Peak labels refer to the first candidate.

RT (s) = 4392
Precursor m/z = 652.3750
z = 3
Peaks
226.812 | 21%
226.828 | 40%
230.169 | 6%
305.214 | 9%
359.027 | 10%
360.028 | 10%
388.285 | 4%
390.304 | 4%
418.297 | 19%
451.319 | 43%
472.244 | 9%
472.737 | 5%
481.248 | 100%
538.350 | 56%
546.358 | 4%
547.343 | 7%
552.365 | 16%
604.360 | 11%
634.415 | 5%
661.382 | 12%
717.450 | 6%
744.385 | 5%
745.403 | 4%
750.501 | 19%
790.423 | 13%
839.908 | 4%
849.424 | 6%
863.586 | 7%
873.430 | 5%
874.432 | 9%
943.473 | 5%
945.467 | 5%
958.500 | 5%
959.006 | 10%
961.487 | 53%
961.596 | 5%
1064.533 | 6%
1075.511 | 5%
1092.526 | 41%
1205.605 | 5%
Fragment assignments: 451.319 -> y1+ +K[+304.2071]; 538.350 -> y2+ +S; 750.501 -> y4+ +VL; 863.586 -> y5+ +I; 418.297 -> b1+ +[+304.2071]-I; 547.343 -> b2+ +E; 661.382 -> b3+ +N; 790.423 -> b4+ +E; 961.487 -> b6+ +NG; 1092.526 -> b7+ +M; 1205.605 -> b8+ +I; 943.473 -> b6-H2O+; 1075.511 -> b7-NH3+; 390.304 -> a1+; 1064.533 -> a7+; 305.214 -> cleaved tag
Candidate: [+304.2071]-IENENGMIVLSK[+304.2071]
Probability: 99%
Chemical formula: C73[13C]14H149N17[15N]4O26S
Calculated mass: 1954.1054 Da
Mass error: -1.2 ppm
Explained intensity: 50%
Cleavages seen: 9 of 11
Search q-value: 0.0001
Source protein: Small ribosomal subunit protein bS1 (rpsA, Q6MP05)
Residues: 109-120
Measured neutral mass: 1954.103 Da

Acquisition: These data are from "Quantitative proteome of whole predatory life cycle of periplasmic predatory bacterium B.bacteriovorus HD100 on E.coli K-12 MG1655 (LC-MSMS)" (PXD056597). The specimen is from Bdellovibrio bacteriovorus HD100. The sample: strain: HD100 and K-12 MG1655; material: cell pellet; genotype: wild type; medium: Ca/HEPES buffer. The proteins underwent trypsin digestion. Spectrometer: Orbitrap Fusion Lumos.